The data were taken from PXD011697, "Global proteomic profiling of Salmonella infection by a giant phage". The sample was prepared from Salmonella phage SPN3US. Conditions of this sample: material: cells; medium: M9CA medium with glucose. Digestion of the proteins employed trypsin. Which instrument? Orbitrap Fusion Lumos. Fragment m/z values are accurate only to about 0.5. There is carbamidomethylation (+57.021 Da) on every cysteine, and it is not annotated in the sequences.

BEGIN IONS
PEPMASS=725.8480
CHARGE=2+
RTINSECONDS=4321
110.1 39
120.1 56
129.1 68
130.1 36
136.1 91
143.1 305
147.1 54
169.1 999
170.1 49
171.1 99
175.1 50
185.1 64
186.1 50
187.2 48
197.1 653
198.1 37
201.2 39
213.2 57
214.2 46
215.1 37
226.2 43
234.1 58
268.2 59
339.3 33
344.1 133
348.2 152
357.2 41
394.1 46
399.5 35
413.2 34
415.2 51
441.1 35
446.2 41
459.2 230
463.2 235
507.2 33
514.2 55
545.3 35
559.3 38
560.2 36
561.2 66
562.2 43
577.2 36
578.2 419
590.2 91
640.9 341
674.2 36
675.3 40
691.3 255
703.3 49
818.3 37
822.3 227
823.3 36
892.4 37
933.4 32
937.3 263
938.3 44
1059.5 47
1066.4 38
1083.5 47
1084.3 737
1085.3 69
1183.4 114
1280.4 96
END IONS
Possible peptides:
  AVPVFDMLN[+0.9840]DNSK, probability 98%
Chemical formula: C63H99N15O22S
Share of listed intensity explained: 52%
Bond coverage: 11 of 12
Organism: Salmonella phage
Measured neutral mass: 1449.681 Da
Order taken from the database: A1-V2
Fragment ions:
m/z 120.1: immonium F
m/z 129.1: y1-H2O+
m/z 143.1: a2+
m/z 147.1: y1+
m/z 171.1: b2+
m/z 234.1: y2+
m/z 268.2: b3+
m/z 339.3: a4+
m/z 348.2: y3+
m/z 463.2: y4+
m/z 514.2: b5+
m/z 561.2: y5-NH3+
m/z 578.2: y5+
m/z 640.9: y11++
m/z 674.2: y6-NH3+
m/z 691.3: y6+
m/z 822.3: y7+
m/z 823.3: y7+ M+1
m/z 937.3: y8+
m/z 938.3: y8+ M+1
m/z 1066.4: y9-H2O+
m/z 1084.3: y9+
m/z 1085.3: y9+ M+1
m/z 1183.4: y10+
m/z 1280.4: y11+